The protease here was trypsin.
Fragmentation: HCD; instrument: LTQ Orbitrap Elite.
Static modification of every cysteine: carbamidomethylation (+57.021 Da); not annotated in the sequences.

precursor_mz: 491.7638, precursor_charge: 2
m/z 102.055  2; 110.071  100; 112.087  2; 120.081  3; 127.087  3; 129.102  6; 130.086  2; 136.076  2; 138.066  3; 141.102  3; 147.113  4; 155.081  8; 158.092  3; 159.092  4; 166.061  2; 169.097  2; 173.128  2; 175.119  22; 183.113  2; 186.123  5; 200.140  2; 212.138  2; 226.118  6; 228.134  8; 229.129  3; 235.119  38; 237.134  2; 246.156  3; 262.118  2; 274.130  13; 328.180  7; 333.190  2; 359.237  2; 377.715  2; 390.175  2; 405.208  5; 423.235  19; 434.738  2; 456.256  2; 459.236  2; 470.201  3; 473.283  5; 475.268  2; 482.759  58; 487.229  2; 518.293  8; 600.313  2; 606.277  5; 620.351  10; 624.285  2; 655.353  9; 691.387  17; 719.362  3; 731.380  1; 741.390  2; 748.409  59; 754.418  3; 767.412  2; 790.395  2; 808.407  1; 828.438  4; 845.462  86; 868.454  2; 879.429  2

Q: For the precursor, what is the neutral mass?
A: 981.513 Da, i.e. (m/z − 1.00728) × 2.

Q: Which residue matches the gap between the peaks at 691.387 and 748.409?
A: Taking the difference yields 57.022, in agreement with glycine (G), residue mass 57.021.

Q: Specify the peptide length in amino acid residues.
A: Residue count: 9.

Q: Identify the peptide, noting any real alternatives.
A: HPGAFNIAR [almost certain, 99%]

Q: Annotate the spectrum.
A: [(110.071, "imm(H)"), (845.462, "y8"), (748.409, "y7"), (482.759, "precursor-18^2"), (235.119, "b2"), (175.119, "y1"), (423.235, "y8^2"), (691.387, "y6"), (274.130, "b3-18"), (620.351, "y5"), (155.081, "internal-PG"), (228.134, "internal-NI"), (226.118, "internal-PGA"), (473.283, "y4"), (606.277, "b6-18"), (828.438, "y8-17"), (719.362, "b7-18"), (158.092, "y1-17"), (246.156, "y2"), (120.081, "imm(F)"), (127.087, "internal-PG-28"), (229.129, "y2-17"), (487.229, "internal-PGAFN"), (600.313, "internal-PGAFNI"), (456.256, "y4-17"), (790.395, "b8-18"), (624.285, "b6"), (262.118, "internal-FN"), (200.140, "internal-NI-28"), (359.237, "y3"), (112.087, "imm(R-17)"), (390.175, "internal-GAFN"), (731.380, "y7-17"), (808.407, "b8")]

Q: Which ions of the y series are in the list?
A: y1, y2, y3, y4, y5, y6, y7 and y8.

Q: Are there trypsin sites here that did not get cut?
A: None present.

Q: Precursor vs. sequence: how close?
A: That is an error of -1.4 ppm, since the calculated m/z is 491.7645.

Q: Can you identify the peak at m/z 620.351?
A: The ion y5 gives the peak at m/z 620.351; it corresponds to the last 5 residues (FNIAR), charge 1+.